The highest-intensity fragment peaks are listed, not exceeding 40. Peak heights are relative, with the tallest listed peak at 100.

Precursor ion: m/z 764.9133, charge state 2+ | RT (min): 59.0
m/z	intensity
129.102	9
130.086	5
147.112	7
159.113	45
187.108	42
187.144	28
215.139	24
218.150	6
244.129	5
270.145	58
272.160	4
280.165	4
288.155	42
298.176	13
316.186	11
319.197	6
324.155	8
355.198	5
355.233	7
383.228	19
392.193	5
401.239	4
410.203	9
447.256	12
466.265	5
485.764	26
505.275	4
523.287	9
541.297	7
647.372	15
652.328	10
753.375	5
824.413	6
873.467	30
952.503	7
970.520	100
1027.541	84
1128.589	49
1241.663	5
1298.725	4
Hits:
* SVTLTGPPESIQTAK	very high
Formula: C66H113N17O24; Calculated monoisotopic mass: 1527.8144 Da; Error: -1.6 ppm; Intensity explained: 91%; Bonds covered: 11 of 14; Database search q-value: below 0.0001; Neutral mass: 1527.812 Da; Order not shown by the fragments: S1-V2, P8-E9, S10-I11
Annotated peaks: {"y1-H2O": 129.102, "y1-NH3": 130.086, "y1": 147.112, "a2": 159.113, "b2": 187.108, "int. TL-CO": 187.144, "int. TL": 215.139, "y2": 218.150, "b3-H2O": 270.145, "int. LTG": 272.160, "b3": 288.155, "int. TLT-H2O": 298.176, "int. TLT": 316.186, "y3": 319.197, "int. PPE": 324.155, "b4-H2O": 383.228, "b4": 401.239, "y4": 447.256, "y9^2+": 485.764, "b6-H2O": 541.297, "y6": 647.372, "int. PPESIQ": 652.328, "y8": 873.467, "y9-H2O": 952.503, "y9": 970.520, "y10": 1027.541, "y11": 1128.589, "y12": 1241.663}

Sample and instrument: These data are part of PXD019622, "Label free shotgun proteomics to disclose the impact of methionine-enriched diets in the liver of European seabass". The biological material was derived from Dicentrarchus labrax. Recorded for this sample: material: liver; time: 85 days of feeding. Proteins were digested with trypsin. Acquisition instrument: Q Exactive.